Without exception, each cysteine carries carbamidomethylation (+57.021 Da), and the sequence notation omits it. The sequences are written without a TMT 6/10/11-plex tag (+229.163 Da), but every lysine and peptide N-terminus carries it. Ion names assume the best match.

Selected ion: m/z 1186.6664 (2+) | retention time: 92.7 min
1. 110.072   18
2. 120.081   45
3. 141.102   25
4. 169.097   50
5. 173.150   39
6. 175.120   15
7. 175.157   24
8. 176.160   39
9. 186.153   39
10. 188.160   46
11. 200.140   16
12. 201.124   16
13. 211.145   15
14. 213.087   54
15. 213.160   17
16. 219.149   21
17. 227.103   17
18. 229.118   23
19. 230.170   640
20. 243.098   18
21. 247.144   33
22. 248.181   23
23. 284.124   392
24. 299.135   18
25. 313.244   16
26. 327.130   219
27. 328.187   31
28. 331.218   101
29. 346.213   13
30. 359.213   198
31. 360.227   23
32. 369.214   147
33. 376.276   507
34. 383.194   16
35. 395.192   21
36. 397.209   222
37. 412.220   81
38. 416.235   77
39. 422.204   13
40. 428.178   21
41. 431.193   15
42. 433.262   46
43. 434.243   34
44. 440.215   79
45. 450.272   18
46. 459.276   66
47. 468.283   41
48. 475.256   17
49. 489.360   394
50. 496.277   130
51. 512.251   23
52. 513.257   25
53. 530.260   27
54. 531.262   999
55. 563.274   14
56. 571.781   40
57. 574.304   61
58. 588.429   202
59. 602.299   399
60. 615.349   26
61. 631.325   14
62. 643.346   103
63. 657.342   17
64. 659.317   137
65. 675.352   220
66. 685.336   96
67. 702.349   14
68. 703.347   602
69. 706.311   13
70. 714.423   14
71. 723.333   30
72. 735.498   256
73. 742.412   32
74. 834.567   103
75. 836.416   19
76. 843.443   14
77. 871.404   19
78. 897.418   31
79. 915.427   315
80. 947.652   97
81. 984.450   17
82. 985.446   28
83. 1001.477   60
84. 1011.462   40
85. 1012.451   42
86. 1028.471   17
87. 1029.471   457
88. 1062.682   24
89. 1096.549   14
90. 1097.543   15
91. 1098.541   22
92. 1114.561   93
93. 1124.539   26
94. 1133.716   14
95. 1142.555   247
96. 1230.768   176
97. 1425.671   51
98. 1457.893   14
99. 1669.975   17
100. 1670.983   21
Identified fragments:
| m/z | ion |
|---|---|
| 376.276 | y1 +K |
| 489.360 | y2 +L |
| 588.429 | y3 +V |
| 735.498 | y4 +F |
| 834.567 | y5 +V |
| 947.652 | y6 +I |
| 1062.682 | y7 +D |
| 1133.716 | y8 +A |
| 1230.768 | y9 +P |
| 1457.893 | y11 +NI |
| 1669.975 | y13 +PD |
| 359.213 | b1 +E |
| 416.235 | b2 +G |
| 531.262 | b3 +D |
| 602.299 | b4 +A |
| 703.347 | b5 +T |
| 915.427 | b7 +PD |
| 1029.471 | b8 +N |
| 1142.555 | b9 +I |
| 1425.671 | b12 +PAD |
| 513.257 | b3-H2O |
| 685.336 | b5-H2O |
| 897.418 | b7-H2O |
| 1011.462 | b8-H2O |
| 1012.451 | b8-NH3 |
| 1124.539 | b9-H2O |
| 331.218 | a1 |
| 574.304 | a4 |
| 675.352 | a5 |
| 1001.477 | a8 |
| 1114.561 | a9 |
| 141.102 | int(PA-CO) |
| 169.097 | int(PA) |
| 201.124 | int(DI-CO) |
| 211.145 | int(IP) |
| 213.087 | int(PD) |
| 213.160 | int(IV) |
| 219.149 | int(VF-CO) |
| 229.118 | int(DI) |
| 247.144 | int(VF) |
| 284.124 | int(PAD) |
| 327.130 | int(PDN) |
| 328.187 | int(DIV) |
| 346.213 | int(VFV) |
| 360.227 | int(IVF) |
| 397.209 | int(IPAD) |
| 428.178 | int(TPDN) |
| 440.215 | int(PDNI) |
| 475.256 | int(DIVF) |
| 496.277 | int(PADIV) |
| 643.346 | int(PADIVF) |
| 120.081 | F immonium |
| 230.170 | whole tag |
| 1670.983 | y13 iso1 |
Rank 1: EGDATPDNIPADIVFVLK
Estimated probability: 99%
Other candidates: none in contention
Mods: only the fixed ones
Monoisotopic mass: 2371.3041 Da
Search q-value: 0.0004
Source protein: DnaJ homolog subfamily B member 5 (Dnajb5, O89114)
Position in protein: 230-247

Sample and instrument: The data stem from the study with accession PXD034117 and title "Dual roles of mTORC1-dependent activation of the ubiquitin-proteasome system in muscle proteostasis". The sample is from Mus musculus. Experimental condition: material: skeletal muscle. Enzyme: trypsin. For these measurements the instrument was Q Exactive HF.